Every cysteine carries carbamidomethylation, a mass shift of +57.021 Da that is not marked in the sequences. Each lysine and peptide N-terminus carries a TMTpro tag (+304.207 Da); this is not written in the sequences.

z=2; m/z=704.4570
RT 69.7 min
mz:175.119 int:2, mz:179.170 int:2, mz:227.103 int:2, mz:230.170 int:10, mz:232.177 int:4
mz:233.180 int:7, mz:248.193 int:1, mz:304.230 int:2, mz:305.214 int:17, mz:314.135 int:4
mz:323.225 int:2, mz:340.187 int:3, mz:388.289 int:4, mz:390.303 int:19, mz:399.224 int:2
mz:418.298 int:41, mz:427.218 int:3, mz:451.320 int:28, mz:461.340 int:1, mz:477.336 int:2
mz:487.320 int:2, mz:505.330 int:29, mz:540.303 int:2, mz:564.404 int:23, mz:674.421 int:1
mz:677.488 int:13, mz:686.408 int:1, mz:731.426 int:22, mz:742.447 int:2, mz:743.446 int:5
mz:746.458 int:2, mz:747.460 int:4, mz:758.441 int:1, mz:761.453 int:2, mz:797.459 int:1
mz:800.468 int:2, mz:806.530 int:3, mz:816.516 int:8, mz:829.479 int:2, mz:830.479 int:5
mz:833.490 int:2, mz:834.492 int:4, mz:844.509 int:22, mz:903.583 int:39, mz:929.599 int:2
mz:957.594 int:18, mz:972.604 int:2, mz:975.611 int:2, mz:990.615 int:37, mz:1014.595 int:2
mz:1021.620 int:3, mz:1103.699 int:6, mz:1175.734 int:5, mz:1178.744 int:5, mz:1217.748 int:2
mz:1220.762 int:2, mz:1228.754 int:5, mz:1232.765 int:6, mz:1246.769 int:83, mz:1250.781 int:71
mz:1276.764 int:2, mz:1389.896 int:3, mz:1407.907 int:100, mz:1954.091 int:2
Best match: LSPELLK (prob. 70%); or ISPEILK (prob. 30%)
The I/L forms fit the peaks equally well.
Peak assignments for the leading candidate: 451.320: y1, 564.404: y2, 677.488: y3, 806.530: y4, 903.583: y5, 990.615: y6, 418.298: b1, 505.330: b2, 731.426: b4, 844.509: b5, 957.594: b6, 972.604: y6-H2O, 487.320: b2-H2O, 390.303: a1, 477.336: a2, 816.516: a5, 929.599: a6, 1407.907: precursor, 227.103: int. PE, 314.135: int. SPE, 340.187: int. PEL, 427.218: int. SPEL, 305.214: tag ion

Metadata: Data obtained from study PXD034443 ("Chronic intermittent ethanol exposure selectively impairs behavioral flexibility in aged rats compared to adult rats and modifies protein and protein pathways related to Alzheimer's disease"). Organism of origin: Rattus norvegicus. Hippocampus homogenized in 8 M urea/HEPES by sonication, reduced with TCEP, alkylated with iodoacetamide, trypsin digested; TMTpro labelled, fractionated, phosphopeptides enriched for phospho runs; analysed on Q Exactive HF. Experimental condition: material: hippocampus; time: aged (70 weeks old at start); tmt mix: ethanol gavage and water gavage rats; fraction: 10. Digestion: trypsin. Spectra were acquired on Q Exactive HF.